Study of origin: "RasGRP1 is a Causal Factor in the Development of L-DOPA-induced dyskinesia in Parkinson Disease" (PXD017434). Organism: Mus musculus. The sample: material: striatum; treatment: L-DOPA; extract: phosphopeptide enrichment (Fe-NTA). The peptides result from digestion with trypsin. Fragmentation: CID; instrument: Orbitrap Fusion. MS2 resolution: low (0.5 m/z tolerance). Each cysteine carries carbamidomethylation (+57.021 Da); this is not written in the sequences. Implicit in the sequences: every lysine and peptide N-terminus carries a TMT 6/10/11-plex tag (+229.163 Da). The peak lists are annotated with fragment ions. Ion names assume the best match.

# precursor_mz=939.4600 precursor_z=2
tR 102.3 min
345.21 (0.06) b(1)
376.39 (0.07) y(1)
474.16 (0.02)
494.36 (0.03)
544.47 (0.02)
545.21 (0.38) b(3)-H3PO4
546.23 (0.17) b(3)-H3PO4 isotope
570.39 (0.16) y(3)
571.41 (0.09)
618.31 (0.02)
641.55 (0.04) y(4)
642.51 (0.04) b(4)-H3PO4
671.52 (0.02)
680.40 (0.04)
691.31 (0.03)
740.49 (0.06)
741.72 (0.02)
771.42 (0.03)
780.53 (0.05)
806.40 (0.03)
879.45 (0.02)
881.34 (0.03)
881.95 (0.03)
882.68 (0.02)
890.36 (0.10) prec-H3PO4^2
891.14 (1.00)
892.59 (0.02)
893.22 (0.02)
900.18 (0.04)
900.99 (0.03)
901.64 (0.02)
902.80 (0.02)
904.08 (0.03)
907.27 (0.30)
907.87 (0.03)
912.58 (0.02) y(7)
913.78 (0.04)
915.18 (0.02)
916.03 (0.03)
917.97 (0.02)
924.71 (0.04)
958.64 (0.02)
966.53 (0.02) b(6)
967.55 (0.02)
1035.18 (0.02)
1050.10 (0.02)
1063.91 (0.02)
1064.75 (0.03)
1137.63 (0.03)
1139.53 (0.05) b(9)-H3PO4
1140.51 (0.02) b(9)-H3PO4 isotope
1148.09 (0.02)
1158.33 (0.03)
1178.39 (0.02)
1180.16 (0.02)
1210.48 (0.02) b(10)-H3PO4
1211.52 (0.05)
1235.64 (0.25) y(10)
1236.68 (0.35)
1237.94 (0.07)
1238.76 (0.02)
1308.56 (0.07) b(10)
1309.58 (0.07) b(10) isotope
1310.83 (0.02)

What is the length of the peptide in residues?
Residue count: 13.

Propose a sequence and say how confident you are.
DMS[+79.9663]PPEGDVAPPK
Conf.: 0.99
Competing matches: -

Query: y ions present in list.
y1, y3, y4, y7 and y10.

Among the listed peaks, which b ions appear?
b1, b6 and b10.